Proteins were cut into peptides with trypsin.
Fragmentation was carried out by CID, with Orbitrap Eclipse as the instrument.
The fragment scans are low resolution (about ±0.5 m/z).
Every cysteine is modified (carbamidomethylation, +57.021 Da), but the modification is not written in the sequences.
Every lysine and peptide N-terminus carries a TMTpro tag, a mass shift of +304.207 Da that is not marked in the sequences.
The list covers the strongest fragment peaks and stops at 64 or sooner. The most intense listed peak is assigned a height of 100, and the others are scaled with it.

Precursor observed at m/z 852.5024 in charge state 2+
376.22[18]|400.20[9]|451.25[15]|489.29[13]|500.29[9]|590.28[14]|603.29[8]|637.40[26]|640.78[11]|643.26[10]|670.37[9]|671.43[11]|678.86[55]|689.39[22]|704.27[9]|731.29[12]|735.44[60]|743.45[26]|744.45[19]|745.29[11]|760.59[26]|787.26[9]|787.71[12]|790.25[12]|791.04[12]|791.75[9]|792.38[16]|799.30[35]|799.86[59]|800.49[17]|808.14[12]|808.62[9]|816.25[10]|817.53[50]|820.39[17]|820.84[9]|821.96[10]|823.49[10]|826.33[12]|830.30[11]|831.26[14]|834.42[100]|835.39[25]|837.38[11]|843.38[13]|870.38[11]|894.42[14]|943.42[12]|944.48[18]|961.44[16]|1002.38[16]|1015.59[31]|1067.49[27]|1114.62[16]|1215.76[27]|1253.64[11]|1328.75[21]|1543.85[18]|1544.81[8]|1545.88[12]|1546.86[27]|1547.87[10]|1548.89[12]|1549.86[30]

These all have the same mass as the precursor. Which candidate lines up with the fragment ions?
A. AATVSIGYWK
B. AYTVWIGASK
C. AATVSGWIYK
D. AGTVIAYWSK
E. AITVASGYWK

Answer: E
Matched b and y ions stand at 7 for A, 5 for B, 5 for C, 5 for D and 15 for E.

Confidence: 0.99
Fragment matches:
y6: 1015.59
y8: 1215.76
b8: 1067.49
b5: 760.59
y2: 637.40
b4: 689.39
y9: 1328.75
y5: 944.48
b1: 376.22
y3: 800.49
y7: 1114.62
y1: 451.25
b3: 590.28
p-H2O 2+: 843.38
b2: 489.29
b4-H2O: 671.43
b9: 1253.64